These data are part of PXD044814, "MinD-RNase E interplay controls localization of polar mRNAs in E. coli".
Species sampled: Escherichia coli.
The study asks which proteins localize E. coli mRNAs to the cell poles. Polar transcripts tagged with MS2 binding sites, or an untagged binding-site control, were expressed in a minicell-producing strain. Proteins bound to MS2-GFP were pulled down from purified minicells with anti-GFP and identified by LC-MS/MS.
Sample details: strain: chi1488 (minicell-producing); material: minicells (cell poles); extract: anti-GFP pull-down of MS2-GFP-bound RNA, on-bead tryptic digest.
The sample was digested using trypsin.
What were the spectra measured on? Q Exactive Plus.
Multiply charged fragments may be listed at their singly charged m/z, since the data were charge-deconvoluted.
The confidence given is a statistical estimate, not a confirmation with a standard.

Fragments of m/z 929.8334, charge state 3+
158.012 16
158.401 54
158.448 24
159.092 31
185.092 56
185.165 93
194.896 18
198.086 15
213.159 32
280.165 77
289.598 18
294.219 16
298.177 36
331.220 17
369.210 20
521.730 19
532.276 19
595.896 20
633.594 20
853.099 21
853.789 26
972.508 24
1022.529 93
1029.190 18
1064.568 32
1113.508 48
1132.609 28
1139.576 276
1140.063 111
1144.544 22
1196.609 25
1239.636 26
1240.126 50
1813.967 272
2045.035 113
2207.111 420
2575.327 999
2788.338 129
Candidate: VIPSIAYTEPEVAWVGLTEKEAKEK
Probability: 0.90
Modified residues: none; Calculated monoisotopic mass: 2786.4742 Da; Precursor error: +1.5 ppm; Bonds covered: 7 of 24; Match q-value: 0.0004; Protein match: Dihydrolipoyl dehydrogenase (lpdA, P0A9P2); Position in protein: 346-370; Protein's organism: Escherichia coli; Observed mass: 2786.478 Da; Order not shown by the fragments: V1-I2, S4-I5, T8-E9, P10-V15, G16-K25
Peaks accounted for:
159.092	W immonium
185.092	int. PS
185.165	a2
213.159	b2
280.165	int. IPS-H2O
298.177	int. IPS
369.210	int. PSIA
532.276	int. PSIAY
1022.529	y18^2+
1132.609	y10
1139.576	y20^2+
1239.636	y22^2+
1813.967	y16
2207.111	y19
2575.327	y23